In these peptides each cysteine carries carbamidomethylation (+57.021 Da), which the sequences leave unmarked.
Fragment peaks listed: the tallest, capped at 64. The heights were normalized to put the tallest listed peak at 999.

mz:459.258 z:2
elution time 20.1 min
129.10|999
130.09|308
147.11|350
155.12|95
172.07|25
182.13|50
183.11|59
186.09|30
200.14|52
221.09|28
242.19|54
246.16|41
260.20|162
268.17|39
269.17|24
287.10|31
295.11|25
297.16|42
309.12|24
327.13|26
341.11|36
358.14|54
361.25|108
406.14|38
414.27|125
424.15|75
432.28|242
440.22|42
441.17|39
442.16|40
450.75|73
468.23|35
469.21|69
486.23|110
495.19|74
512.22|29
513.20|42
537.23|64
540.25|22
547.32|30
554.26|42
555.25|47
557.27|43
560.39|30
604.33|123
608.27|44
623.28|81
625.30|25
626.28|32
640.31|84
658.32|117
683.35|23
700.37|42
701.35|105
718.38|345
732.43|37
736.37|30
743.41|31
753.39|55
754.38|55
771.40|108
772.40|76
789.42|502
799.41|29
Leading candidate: KANGDATLK, 0.99
Modifications: none
Calculated monoisotopic mass: 916.4978 Da
Species: Homo sapiens
Observed mass: 916.501 Da
Residues the ladder does not order: G4-D5
Annotated peaks:
129.10|999 y1-H2O+
130.09|308 y1-NH3+
147.11|350 y1+
155.12|95 ?
172.07|25 internal NG
182.13|50 b2-H2O+
183.11|59 b2-NH3+
186.09|30 internal AN
200.14|52 b2+
221.09|28 ?
242.19|54 y2-H2O+
246.16|41 ?
260.20|162 y2+
268.17|39 ?
269.17|24 ?
287.10|31 internal NGD
295.11|25 ?
297.16|42 b3-NH3+
309.12|24 ?
327.13|26 ?
341.11|36 ?
358.14|54 internal ANGD
361.25|108 y3+
406.14|38 ?
414.27|125 y4-H2O+
424.15|75 ?
432.28|242 y4+
440.22|42 ?
441.17|39 ?
442.16|40 ?
450.75|73 precursor-NH3++
468.23|35 ?
469.21|69 b5-NH3+
486.23|110 b5+
495.19|74 ?
512.22|29 ?
513.20|42 ?
537.23|64 ?
540.25|22 b6-NH3+
547.32|30 ?
554.26|42 ?
555.25|47 ?
557.27|43 b6+
560.39|30 ?
604.33|123 y6+
608.27|44 ?
623.28|81 ?
625.30|25 ?
626.28|32 ?
640.31|84 b7-H2O+
658.32|117 b7+
683.35|23 ?
700.37|42 y7-H2O+
701.35|105 y7-NH3+
718.38|345 y7+
732.43|37 ?
736.37|30 ?
743.41|31 a8+
753.39|55 b8-H2O+
754.38|55 b8-NH3+
771.40|108 b8+
772.40|76 y8-NH3+
789.42|502 y8+
799.41|29 ?

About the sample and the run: The specimen is from Homo sapiens. Peptides were produced with trypsin as the protease. Acquired with HCD fragmentation.